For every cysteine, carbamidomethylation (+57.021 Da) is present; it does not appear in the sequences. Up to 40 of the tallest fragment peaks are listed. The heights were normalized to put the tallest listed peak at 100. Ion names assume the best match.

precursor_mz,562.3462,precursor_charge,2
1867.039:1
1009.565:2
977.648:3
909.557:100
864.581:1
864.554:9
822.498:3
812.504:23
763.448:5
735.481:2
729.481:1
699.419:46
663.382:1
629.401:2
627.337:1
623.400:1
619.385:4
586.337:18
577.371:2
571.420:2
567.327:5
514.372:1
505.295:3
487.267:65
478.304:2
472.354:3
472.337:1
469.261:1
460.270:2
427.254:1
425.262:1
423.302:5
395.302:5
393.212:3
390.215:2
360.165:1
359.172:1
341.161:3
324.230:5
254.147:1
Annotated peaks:
390.215,y3
487.267,y4
586.337,y5
699.419,y6
812.504,y7
909.557,y8
324.230,IPL internal
341.161,PGW internal
577.371,PLLVPG internal
First choice: TIPLLVPGWK
Confidence: almost certain
Modified residues: none; Molecular formula: C56H90N12O12; Calculated monoisotopic mass: 1122.6801 Da; Explained intensity: 77%; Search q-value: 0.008; Precursor neutral mass: 1122.678 Da; Order not fixed by the main ion series: T1-I2, G8-K10

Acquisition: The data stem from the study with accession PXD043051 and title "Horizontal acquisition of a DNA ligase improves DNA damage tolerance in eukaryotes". Sample species: Adineta vaga. Sample conditions: material: whole animal soluble protein extract. Protease for the digest: trypsin. The mass spectrometer was timsTOF Pro.